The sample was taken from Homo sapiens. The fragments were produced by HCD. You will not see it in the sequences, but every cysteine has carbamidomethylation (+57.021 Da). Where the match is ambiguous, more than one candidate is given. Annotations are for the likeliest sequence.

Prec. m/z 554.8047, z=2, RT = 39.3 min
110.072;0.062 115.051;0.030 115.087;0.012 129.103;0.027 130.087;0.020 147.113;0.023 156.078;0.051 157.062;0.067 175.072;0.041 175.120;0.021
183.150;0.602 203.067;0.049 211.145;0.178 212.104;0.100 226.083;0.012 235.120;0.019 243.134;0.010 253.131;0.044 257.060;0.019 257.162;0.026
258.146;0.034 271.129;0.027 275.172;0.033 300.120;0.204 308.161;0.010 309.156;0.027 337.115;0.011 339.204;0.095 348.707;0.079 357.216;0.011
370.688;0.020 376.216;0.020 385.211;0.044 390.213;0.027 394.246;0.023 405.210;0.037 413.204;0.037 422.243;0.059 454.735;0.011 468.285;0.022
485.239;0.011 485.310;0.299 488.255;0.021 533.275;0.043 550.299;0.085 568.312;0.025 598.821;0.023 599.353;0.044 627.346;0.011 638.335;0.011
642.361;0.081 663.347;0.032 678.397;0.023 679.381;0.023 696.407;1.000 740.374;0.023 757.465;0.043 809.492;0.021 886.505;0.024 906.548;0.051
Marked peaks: y6 (696.407), int PI-CO (183.150), y4 (485.310), b3 (300.120), int PI (211.145), int PN (212.104), int PLQ (339.204), int PNPLQ (550.299), y6^2 (348.707), int PIPN (422.243), y8 (906.548), b2 (203.067), y5 (599.353), a4 (385.211), a2 (175.072), b4 (413.204), y2-NH3 (258.146), y2 (275.172), y1-H2O (129.103), int PNP (309.156), y2-H2O (257.162), y6-NH3 (679.381), y1 (147.113), y4-NH3 (468.285), y7 (809.492), y1-NH3 (130.087)
Candidate sequences:
1. SDPIPNPLQK [very strong]
Monoisotopic mass: 1107.5924 Da | Precursor mass error: +2.2 ppm | Cleavages seen: 7 of 9 | From protein: Tumor necrosis factor receptor superfamily member 1A (TNFRSF1A, P19438) | Position in protein: 331-340 | Precursor neutral mass: 1107.595 Da